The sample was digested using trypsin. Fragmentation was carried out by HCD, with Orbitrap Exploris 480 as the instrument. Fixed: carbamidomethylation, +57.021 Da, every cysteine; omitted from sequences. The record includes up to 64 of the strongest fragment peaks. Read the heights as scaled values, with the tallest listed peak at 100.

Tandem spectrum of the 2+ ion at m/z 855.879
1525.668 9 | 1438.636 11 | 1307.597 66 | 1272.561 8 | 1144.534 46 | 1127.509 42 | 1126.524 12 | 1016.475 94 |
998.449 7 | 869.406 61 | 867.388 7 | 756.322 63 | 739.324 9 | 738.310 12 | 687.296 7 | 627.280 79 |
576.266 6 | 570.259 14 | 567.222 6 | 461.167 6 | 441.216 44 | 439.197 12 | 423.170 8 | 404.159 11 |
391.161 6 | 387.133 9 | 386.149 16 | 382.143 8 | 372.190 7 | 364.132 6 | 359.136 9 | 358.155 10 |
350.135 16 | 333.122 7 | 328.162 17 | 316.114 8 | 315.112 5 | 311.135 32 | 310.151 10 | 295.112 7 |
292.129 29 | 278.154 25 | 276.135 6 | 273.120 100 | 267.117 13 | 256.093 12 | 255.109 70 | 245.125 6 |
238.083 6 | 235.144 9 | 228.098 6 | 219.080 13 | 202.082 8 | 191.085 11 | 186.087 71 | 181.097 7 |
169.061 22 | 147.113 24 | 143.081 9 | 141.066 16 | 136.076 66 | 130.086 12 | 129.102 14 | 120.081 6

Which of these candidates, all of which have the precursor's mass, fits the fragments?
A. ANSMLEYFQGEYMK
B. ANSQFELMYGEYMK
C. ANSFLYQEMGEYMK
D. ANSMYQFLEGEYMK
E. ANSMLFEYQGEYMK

Candidate D: ANSMYQFLEGEYMK. Matched b and y ion counts: 11 for A, 9 for B, 9 for C, 16 for D and 11 for E.

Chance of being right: 99%
Peak annotations:
273.120	b3
1016.475	y8
627.280	y5
186.087	b2
255.109	b3-H2O
1307.597	y10
136.076	imm. Y
756.322	y6
869.406	y7
1144.534	y9
441.216	y3
1127.509	y9-NH3
292.129	int. YQ
278.154	y2
147.113	y1
169.061	b2-NH3
350.135	int. GEY
386.149	b4-H2O
129.102	y1-H2O
570.259	y4
219.080	int. SM
267.117	int. MY-CO
738.310	y6-H2O
439.197	int. YQF
256.093	b3-NH3
1126.524	y9-H2O
130.086	y1-NH3
191.085	int. SM-CO
1438.636	y11
404.159	b4
387.133	b4-NH3
1525.668	y12
202.082	int. NS
316.114	int. EGE
382.143	int. SMY
423.170	int. MYQ
333.122	int. NSM
295.112	int. MY
120.081	imm. F
276.135	int. QF
245.125	a3
567.222	b5
364.132	int. SMY-H2O
315.112	int. NSM-H2O